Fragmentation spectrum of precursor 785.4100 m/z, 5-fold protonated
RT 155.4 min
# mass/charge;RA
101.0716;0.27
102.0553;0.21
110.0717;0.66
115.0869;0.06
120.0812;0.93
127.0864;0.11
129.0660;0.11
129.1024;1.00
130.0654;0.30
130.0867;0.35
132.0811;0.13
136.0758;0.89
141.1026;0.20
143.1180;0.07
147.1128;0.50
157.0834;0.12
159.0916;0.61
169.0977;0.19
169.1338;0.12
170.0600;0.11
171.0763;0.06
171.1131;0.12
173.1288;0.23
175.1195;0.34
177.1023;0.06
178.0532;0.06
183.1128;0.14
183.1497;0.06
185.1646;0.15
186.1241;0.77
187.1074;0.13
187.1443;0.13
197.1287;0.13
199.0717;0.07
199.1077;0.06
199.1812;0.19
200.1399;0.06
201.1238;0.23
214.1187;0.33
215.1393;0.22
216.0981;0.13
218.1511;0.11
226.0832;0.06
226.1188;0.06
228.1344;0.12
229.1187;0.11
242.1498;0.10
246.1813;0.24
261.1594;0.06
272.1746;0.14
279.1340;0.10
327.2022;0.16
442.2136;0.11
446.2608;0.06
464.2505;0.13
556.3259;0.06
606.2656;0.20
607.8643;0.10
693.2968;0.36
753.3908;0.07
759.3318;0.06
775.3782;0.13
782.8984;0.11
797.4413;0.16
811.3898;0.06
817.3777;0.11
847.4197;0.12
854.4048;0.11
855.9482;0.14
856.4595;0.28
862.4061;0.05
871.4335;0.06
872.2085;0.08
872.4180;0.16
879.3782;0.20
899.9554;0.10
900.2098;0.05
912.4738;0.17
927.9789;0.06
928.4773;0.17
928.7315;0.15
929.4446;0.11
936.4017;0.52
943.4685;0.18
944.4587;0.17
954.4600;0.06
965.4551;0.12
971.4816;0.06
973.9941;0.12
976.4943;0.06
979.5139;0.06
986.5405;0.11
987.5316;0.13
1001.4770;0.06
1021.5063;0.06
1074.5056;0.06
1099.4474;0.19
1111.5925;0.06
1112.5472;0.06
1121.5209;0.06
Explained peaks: 129.10 [y(1)-H2O] | 120.08 [imm(F)] | 136.08 [imm(Y)] | 186.12 [a(2)] | 110.07 [imm(H)] | 147.11 [y(1)] | 130.09 [y(1)-NH3] | 214.12 [b(2)] | 246.18 [y(2)] | 102.06 [imm(E)] | 797.44 [b(7)] | 327.20 [b(3)] | 855.95 [y(14)(2+)] | 965.46 [y(8)] | 986.54 [b(24)(3+)]
ID: NVLINKDIRC(+57.02)KDDEFTHLYTLIVRPDNTYEVK picked at isotope +1 0.90
Matched intensity: 37%
Protein: Calreticulin (CALR, P27797)
Location: 154-185
Order taken from the database: N1-V2, I4-D7, I8-L18, Y19-R24, P25-E30

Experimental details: The sample was taken from Homo sapiens. Recorded for this sample: material: peripheral blood mononuclear cells; treatment: inflammatory stimulation; extract: cytoplasmic protein fraction; method: Q Exactive, shotgun LC-MS/MS. The digesting enzyme was trypsin. Fragmentation | HCD.